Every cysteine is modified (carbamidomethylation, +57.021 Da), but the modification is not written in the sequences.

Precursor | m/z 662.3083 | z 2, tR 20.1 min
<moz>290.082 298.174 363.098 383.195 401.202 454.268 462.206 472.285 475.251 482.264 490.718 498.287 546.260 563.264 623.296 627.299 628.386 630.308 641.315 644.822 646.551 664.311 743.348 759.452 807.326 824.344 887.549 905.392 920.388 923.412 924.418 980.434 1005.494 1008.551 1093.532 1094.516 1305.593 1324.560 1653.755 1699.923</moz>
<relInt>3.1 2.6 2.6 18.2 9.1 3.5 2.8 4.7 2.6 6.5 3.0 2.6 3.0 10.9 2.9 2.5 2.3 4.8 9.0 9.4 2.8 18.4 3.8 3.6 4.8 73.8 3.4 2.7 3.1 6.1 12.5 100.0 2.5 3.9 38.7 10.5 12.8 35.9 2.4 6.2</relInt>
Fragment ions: 383.20 (b4-H2O), 401.20 (b4), 462.21 (y7^2), 482.26 (b5-H2O), 490.72 (y8^2), 563.26 (y4), 664.31 (y5), 743.35 (b7-H2O), 824.34 (y6), 923.41 (y7), 980.43 (y8)
ID: ETIGVCTCDLR
Confidence: almost certain, 99%
Next best: none close
Modified residues: only the fixed ones
Molecular formula: C52H90N16O20S2
Calculated monoisotopic mass: 1322.5959 Da
Error: +4.7 ppm
Backbone bonds with an ion: 5 of 10
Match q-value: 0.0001
Observed mass: 1322.602 Da
Order taken from the database: E1-I3, C8-R11

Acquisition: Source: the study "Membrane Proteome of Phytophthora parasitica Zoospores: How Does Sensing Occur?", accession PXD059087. The biological source of the sample is Phytophthora nicotianae. The digesting enzyme was trypsin. The mass spectrometer was timsTOF Pro.